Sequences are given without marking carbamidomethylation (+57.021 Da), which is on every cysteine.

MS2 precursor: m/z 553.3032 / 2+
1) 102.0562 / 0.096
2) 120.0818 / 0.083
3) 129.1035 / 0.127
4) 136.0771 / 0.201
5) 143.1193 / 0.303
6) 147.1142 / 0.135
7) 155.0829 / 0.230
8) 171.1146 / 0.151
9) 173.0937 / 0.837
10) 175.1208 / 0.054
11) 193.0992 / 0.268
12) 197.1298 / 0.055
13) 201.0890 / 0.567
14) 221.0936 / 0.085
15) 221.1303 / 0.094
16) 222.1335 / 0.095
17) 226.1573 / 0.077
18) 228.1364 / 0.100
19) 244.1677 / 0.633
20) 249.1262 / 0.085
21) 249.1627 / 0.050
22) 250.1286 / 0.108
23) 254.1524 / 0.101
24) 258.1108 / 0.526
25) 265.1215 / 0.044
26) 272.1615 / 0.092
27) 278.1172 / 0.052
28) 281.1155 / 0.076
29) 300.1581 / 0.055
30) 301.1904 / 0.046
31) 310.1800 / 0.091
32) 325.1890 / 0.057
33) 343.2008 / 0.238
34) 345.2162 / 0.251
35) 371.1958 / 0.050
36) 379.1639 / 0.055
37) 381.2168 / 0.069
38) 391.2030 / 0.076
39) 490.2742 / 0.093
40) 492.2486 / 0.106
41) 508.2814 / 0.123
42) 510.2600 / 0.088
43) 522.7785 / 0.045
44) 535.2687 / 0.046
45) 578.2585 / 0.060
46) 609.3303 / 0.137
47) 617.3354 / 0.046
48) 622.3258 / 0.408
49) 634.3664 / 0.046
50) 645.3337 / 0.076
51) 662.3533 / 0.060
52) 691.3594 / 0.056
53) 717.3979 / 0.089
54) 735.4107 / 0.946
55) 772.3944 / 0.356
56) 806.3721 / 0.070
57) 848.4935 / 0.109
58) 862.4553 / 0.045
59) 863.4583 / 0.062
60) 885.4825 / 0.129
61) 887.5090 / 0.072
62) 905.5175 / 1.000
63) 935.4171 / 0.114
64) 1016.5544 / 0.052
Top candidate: AEGILNYTPK
Reliability: 99%
Other contenders: none
PTMs: none
Calculated monoisotopic mass: 1104.5815 Da
Error: +9.3 ppm
Explained intensity: 70%
Bonds covered: 8 of 9
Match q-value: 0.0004
Neutral mass: 1104.592 Da
Peak annotations: imm(E) = 102.0562, y1-H2O = 129.1035, imm(Y) = 136.0771, int. GI-CO = 143.1193, y1 = 147.1142, int. GI = 171.1146, a2 = 173.0937, b2 = 201.0890, y2-H2O = 226.1573, int. LN = 228.1364, y2 = 244.1677, b3 = 258.1108, int. YT = 265.1215, int. NY = 278.1172, int. EGI = 300.1581, a4 = 343.2008, y3 = 345.2162, b4 = 371.1958, int. NYT = 379.1639, int. LNY = 391.2030, y4-H2O = 490.2742, int. LNYT = 492.2486, y4 = 508.2814, y5 = 622.3258, y6-H2O = 717.3979, y6 = 735.4107, y7 = 848.4935, y8-H2O = 887.5090, y8 = 905.5175, y9-H2O = 1016.5544

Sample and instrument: The peptides come from proteins digested with trypsin. Instrument used: Orbitrap Fusion Lumos. Fragmentation used: HCD.